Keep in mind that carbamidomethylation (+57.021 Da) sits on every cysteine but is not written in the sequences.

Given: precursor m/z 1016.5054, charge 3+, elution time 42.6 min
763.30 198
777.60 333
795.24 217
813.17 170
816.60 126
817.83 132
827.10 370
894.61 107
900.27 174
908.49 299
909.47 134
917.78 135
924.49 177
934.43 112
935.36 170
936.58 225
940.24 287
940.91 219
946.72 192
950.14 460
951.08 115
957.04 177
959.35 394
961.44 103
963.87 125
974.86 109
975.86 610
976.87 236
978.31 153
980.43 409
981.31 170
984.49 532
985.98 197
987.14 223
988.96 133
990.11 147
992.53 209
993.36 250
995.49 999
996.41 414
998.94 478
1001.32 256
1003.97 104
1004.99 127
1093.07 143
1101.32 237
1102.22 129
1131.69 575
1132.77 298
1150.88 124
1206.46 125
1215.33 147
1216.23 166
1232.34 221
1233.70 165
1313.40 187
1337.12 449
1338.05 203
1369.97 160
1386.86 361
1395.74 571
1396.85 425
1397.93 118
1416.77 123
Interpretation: YIVDKEVSM(ox)GYDHVYTPVLANVDLYK
Match confidence: 99%
Modified residues: oxidation on M9
Formula: C140H211N31O43S
Theoretical neutral mass: 3046.4998 Da
Explained intensity: 38%
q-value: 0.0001
Species: Staphylococcus aureus
Matched peaks:
- y(10), 1131.69
- y(12), 1395.74
- y(17) 2+, 984.49
- b(16)-H2O 2+, 950.14
- y(23) 2+, 1337.12
- y(12) iso1, 1396.85
- b(16) 2+, 959.35
- b(14) 2+, 827.10
- b(13) 2+, 777.60
- b(15) 2+, 908.49
- y(10) iso1, 1132.77
- y(19) 2+, 1101.32
- b(23) 2+, 1313.40
- y(8), 935.36
- b(24) 2+, 1369.97
- y(21) 2+, 1215.33
- y(14) 2+, 816.60
- y(20) 2+, 1150.88
- b(12), 1416.77
- b(8), 934.43

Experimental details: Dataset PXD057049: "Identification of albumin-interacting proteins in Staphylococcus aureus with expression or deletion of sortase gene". Origin (species): Staphylococcus aureus. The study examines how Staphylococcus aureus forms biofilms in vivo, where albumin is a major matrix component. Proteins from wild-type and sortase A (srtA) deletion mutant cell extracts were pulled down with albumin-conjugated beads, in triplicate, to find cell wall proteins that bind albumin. The sample: genotype: wild type; treatment: albumin bait; extract: albumin pull-down. Digested with trypsin. Which instrument and fragmentation? LTQ Orbitrap Elite and CID. Expect fragment mass errors of up to 0.5 m/z.